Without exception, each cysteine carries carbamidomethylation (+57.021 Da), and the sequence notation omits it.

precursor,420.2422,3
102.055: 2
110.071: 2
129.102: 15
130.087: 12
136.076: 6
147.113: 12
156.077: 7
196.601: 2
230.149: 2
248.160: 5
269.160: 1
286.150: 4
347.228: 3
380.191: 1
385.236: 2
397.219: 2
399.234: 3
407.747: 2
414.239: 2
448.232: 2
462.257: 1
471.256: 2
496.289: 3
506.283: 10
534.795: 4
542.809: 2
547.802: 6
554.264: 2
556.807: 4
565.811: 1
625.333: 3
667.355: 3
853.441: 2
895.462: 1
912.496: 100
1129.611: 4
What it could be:
* RREELLDVTK (99%)
PTMs: none
Molecular formula: C53H95N17O18
Mass error: +0.5 ppm
Explained intensity: 81%
Bond coverage: 5 of 9
Neutral mass: 1257.705 Da
Peak labels:
m/z 147.113: y(1)
m/z 248.160: y(2)
m/z 347.228: y(3)
m/z 462.257: y(4)
m/z 286.150: b(4)^2
m/z 399.234: b(6)^2
m/z 912.496: b(7)
m/z 506.283: b(8)^2
m/z 556.807: b(9)^2
m/z 129.102: y(1)-18
m/z 130.087: y(1)-17
m/z 230.149: y(2)-18
m/z 542.809: y(9)-18^2
m/z 554.264: b(4)-17
m/z 667.355: b(5)-17
m/z 895.462: b(7)-17
m/z 448.232: b(7)-17^2
m/z 547.802: b(9)-18^2
m/z 414.239: prec-18^3
m/z 102.055: imm E

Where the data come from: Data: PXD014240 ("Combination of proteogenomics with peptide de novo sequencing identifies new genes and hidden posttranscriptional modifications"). The sample under study is from Sordaria macrospora. The proteins had been digested by trypsin.